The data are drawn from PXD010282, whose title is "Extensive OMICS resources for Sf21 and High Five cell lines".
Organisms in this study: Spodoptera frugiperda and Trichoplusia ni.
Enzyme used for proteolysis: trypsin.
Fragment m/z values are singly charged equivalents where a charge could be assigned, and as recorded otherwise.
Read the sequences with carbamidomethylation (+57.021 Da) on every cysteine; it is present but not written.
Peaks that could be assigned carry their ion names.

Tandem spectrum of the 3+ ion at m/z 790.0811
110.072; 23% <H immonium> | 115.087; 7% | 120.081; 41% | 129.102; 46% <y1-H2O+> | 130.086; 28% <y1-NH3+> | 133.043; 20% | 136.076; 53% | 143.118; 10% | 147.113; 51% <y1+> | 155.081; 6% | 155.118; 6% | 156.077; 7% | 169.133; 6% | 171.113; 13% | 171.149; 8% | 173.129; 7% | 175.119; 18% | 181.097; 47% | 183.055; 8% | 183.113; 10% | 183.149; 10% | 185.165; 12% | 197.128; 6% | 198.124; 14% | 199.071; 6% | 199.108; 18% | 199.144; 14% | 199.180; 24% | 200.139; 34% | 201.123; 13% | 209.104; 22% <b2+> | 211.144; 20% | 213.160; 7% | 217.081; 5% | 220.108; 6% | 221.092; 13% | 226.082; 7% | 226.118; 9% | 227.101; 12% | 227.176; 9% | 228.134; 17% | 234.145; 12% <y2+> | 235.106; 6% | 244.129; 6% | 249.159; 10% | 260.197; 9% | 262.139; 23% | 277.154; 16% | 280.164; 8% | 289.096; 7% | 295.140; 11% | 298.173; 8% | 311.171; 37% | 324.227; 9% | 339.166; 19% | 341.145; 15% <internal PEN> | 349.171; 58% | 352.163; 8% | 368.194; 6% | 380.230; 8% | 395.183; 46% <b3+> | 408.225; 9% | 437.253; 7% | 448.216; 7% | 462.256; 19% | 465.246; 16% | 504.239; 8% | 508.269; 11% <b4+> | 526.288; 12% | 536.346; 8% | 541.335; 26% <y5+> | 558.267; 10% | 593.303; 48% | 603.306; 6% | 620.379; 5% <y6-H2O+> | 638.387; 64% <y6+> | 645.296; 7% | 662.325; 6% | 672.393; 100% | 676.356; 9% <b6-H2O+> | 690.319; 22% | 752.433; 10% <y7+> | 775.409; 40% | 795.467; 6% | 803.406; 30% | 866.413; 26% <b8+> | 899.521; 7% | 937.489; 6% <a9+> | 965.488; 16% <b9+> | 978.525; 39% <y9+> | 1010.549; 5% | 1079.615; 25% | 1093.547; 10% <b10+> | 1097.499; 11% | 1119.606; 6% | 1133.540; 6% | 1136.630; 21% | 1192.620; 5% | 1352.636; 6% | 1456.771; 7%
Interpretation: AHWLSVDGVQPTVPENPPPLSK
Assignment confidence: 0.99
PTMs: none
Precursor error: -0.3 ppm
Backbone bonds with an ion: 12 of 21
Neutral mass: 2367.221 Da
Order not shown by the fragments: A1-H2, S5-G8, P11-V13, P14-E15, P18-L20